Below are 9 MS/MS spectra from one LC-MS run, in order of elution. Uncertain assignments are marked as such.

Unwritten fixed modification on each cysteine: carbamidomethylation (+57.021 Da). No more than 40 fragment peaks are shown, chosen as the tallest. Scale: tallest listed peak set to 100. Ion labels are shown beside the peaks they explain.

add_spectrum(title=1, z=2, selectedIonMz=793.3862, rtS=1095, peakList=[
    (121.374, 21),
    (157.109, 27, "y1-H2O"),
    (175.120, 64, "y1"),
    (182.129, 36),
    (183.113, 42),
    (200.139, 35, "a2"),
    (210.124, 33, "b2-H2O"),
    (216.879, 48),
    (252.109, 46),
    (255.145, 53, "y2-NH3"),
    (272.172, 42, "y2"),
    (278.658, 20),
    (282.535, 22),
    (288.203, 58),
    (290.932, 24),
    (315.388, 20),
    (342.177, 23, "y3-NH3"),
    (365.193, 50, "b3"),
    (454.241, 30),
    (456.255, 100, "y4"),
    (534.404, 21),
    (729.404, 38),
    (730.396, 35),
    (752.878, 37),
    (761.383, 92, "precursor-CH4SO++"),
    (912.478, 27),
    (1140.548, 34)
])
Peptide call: QVHNNSFM[+15.9949]RPSPR [90%]
PTMs: oxidation on M8; Chemical formula: C66H104N24O20S; Calculated mass: 1584.7579 Da; Mass error: -0.1 ppm; Bonds covered: 4 of 12; Order taken from the database: Q1-H3, N4-R9, P10-S11

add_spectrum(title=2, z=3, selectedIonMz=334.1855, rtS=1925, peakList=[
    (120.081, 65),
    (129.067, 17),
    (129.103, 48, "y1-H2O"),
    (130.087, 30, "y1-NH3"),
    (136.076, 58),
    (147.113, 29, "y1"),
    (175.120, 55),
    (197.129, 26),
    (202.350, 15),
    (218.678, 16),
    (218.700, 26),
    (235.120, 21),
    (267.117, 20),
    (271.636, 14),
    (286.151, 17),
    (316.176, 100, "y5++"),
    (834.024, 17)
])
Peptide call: QQLQQLDK [90%]
PTMs: none; Chemical formula: C42H73N13O15; Calculated mass: 999.5349 Da; Mass error: -0.2 ppm; Bonds covered: 2 of 7; Order taken from the database: Q1-L3, Q4-D7

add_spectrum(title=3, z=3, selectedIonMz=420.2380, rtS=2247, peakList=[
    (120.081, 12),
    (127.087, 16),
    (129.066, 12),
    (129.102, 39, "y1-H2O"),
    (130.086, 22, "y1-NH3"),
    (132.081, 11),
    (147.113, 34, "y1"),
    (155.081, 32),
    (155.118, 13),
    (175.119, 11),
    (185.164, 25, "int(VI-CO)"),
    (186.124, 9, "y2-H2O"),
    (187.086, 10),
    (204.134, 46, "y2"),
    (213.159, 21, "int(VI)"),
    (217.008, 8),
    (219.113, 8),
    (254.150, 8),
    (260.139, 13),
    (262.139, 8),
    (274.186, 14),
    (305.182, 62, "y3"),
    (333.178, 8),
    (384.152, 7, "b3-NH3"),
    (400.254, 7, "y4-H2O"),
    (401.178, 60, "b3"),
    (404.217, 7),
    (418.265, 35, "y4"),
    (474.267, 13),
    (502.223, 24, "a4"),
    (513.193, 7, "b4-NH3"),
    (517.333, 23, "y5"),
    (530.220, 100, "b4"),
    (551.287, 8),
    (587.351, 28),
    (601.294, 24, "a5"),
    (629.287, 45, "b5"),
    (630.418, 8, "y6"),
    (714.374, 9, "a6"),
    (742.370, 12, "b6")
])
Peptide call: REDEVIVLTGK [99%]
PTMs: none; Chemical formula: C54H95N15O19; Calculated mass: 1257.6929 Da; Mass error: -0.6 ppm; Bonds covered: 8 of 10; Order taken from the database: R1-D3

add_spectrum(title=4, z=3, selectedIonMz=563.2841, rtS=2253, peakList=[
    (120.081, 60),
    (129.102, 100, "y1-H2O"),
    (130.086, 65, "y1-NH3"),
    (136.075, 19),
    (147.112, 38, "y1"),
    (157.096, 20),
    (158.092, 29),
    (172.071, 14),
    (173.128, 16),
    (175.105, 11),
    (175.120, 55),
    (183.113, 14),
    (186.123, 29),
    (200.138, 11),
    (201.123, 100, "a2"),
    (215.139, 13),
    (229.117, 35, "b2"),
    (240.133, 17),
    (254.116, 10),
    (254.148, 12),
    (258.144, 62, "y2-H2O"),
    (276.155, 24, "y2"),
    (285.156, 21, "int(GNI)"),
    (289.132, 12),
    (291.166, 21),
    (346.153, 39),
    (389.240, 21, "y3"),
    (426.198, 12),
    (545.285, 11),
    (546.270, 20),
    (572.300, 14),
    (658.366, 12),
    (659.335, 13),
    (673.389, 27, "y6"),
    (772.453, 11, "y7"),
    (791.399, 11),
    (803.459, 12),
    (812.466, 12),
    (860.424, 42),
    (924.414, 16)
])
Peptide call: VEEGKEDEVGNIIEK [90%]
PTMs: none; Chemical formula: C71H118N18O29; Calculated mass: 1686.8312 Da; Mass error: -0.4 ppm; Bonds covered: 6 of 14; Order taken from the database: V1-E2, E3-E8, G10-I12

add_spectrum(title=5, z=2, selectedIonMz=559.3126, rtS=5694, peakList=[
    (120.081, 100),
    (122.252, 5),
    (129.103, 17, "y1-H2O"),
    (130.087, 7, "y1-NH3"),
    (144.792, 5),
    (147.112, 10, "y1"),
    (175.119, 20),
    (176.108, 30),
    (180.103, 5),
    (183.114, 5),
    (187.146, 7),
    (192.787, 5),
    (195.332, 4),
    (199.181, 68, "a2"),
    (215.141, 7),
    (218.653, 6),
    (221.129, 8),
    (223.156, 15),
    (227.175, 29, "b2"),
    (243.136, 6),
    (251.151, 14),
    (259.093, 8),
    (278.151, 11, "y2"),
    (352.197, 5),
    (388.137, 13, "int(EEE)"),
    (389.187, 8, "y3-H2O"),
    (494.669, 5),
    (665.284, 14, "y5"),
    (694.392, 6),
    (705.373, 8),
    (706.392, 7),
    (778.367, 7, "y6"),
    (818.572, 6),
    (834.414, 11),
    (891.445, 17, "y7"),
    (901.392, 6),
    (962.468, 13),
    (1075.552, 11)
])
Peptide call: LLLIEEEMK [99%]
PTMs: none; Chemical formula: C50H88N10O16S; Calculated mass: 1116.6100 Da; Mass error: +0.5 ppm; Bonds covered: 5 of 8; Order taken from the database: none
Apparently also in the isolation window: FTTIHIQELACVSR (3+, m/z 558.96): 175.12 y1, 705.37 y6, 834.41 y7, 962.47 y8, 1075.55 y9

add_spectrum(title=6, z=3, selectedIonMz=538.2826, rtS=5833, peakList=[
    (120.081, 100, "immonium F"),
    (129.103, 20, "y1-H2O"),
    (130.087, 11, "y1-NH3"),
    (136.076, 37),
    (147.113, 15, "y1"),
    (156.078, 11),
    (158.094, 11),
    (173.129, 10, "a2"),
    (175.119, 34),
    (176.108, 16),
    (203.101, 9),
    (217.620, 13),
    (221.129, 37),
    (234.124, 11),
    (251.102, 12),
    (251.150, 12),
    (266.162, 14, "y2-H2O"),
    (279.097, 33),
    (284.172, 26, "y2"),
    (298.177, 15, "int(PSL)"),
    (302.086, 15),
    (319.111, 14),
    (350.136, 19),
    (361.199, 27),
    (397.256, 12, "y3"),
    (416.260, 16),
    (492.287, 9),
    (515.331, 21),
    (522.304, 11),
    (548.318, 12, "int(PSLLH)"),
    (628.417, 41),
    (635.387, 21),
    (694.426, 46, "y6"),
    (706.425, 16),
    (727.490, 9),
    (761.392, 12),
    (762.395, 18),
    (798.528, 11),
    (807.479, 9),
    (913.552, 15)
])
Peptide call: LSNFDNLDPSLLHK [90%]
PTMs: none; Chemical formula: C72H113N19O23; Calculated mass: 1611.8257 Da; Mass error: +0.2 ppm; Bonds covered: 4 of 13; Order taken from the database: L1-D8, P9-L11

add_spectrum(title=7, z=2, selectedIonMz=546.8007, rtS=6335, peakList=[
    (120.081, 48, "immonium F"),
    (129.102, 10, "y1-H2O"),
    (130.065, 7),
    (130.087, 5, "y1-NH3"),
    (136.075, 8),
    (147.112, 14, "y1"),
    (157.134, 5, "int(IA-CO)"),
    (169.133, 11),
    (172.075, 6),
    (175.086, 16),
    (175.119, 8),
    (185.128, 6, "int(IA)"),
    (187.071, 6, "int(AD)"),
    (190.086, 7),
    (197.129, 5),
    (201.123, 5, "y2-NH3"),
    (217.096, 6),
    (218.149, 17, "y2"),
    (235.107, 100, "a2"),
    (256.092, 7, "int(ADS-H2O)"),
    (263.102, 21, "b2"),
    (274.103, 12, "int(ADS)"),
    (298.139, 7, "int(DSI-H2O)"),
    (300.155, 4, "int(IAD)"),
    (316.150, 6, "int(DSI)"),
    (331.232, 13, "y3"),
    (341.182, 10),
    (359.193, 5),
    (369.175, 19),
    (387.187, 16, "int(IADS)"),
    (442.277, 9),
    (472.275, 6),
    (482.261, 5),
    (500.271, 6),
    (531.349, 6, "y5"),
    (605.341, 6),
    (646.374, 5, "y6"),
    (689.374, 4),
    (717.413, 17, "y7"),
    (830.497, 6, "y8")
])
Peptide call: DFIADSIIAK [99%]
PTMs: none; Chemical formula: C50H81N11O16; Calculated mass: 1091.5863 Da; Mass error: +0.5 ppm; Bonds covered: 7 of 9; Order taken from the database: D1-F2, S6-I7

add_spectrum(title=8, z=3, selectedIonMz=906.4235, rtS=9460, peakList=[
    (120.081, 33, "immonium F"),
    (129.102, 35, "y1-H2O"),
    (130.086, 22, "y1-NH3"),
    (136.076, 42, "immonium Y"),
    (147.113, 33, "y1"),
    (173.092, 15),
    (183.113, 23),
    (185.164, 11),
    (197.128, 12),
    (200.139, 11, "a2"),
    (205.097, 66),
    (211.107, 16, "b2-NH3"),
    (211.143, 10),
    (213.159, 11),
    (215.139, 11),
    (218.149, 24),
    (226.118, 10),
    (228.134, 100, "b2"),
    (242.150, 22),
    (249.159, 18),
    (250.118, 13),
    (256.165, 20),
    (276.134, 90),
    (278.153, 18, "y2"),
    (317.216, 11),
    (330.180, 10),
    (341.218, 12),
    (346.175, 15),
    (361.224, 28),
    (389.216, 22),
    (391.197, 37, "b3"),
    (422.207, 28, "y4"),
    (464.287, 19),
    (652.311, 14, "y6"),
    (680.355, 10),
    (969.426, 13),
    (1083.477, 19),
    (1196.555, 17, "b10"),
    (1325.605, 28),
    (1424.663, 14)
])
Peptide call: LNYLTAEEFDSWVRPEDMVGSMK [90%]
PTMs: none; Chemical formula: C120H181N29O39S2; Calculated mass: 2716.2513 Da; Mass error: -1.0 ppm; Bonds covered: 7 of 22; Order taken from the database: L1-N2, L4-D10, S11-D17, M18-V19, G20-S21
Apparently also in the isolation window: FGALVELNCETDFVAK (2+, m/z 906.94): 205.10 b2, 218.15 y2, 276.13 b3, 317.22 y3, 389.22 b4, 464.29 y4, 1083.48 y9, 1325.61 y11, 1424.66 y12

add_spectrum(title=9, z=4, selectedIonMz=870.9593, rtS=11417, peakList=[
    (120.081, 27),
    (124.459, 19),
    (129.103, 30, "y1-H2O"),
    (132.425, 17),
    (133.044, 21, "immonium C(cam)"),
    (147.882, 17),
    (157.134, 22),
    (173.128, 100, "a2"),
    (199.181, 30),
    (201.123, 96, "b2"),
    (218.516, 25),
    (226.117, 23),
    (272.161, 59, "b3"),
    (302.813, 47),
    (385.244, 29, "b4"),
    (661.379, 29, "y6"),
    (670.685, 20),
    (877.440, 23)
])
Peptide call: SLAISLILQDIEHTLEEDEIAATVNTCVAALK [60%]

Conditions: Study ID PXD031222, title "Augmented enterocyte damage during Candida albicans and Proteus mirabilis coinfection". Species listed for the study: Candida albicans and Proteus mirabilis HI4320. Conditions of this sample: strain: HI4320; medium: KBM cell culture medium; treatment: none (unconditioned medium); time: 5 h. Protease for the digest: trypsin. The instrument was Q Exactive HF.